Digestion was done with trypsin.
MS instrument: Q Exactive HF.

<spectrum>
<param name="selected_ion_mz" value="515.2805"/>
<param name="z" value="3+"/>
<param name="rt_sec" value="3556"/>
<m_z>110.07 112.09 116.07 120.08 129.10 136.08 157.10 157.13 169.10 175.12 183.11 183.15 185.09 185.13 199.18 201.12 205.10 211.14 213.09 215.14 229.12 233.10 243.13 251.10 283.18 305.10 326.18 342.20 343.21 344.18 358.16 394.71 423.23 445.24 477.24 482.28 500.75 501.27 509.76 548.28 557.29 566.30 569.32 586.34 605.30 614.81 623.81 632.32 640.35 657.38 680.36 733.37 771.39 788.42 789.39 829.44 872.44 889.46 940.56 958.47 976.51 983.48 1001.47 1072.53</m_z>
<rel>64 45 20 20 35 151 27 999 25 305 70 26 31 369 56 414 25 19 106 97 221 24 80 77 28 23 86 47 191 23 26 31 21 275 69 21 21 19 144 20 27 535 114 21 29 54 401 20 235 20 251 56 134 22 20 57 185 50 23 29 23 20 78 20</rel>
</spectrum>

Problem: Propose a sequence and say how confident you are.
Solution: ALLDLETMASRPAR, high

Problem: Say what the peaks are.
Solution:
- 175.12: y1
- 343.21: y3
- 586.34: y5
- 657.38: y6
- 788.42: y7
- 394.71: y7++
- 889.46: y8
- 445.24: y8++
- 509.76: y9++
- 566.30: y10++
- 623.81: y11++
- 680.36: y12++
- 185.13: b2
- 326.18: y3-NH3
- 482.28: y4-NH3
- 569.32: y5-NH3
- 640.35: y6-NH3
- 771.39: y7-NH3
- 872.44: y8-NH3
- 1001.47: y9-NH3
- 500.75: y9-H2O++
- 557.29: y10-H2O++
- 614.81: y11-H2O++
- 157.13: a2
- 169.10: PA internal
- 201.12: LD-CO internal
- 205.10: TM-CO internal
- 215.14: LE-CO internal
- 229.12: LD internal
- 233.10: TM internal
- 243.13: LE internal
- 342.20: LLD internal
- 344.18: LET internal
- 358.16: DLE internal
- 112.09: imm(R-NH3)